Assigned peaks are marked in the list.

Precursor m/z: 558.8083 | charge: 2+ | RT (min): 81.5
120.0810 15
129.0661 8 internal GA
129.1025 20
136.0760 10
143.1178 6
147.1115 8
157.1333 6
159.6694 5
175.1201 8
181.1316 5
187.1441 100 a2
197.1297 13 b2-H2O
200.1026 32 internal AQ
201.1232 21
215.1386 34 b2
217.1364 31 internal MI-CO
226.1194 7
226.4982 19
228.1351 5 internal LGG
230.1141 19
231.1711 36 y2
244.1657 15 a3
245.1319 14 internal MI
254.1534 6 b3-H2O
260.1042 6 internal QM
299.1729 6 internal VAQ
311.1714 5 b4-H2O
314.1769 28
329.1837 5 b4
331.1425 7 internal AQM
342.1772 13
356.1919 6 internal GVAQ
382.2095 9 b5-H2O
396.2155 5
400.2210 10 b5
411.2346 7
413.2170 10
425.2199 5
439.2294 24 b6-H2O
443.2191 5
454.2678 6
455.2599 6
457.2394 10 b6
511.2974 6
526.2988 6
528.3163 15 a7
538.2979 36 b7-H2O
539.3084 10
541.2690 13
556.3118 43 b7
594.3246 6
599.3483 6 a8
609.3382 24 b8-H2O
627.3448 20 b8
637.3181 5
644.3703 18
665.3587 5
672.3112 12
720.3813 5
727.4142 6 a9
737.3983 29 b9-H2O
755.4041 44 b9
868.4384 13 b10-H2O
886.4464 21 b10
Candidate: TLGGAGVAQMIV, 0.99
Modified residues: none | Chemical formula: C48H85N13O15S | Error: +1.0 ppm | Share of listed intensity explained: 67% | Backbone bonds with an ion: 8 of 11 | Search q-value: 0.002 | Observed mass: 1115.602 Da | Residues the ladder does not order: T1-L2, I11-V12

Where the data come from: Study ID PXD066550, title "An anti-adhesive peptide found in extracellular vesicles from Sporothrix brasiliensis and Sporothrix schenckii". Organism: Sporothrix sp. The digest was prepared with trypsin. For these measurements the instrument was Orbitrap Exploris 480 and fragmentation was done by HCD.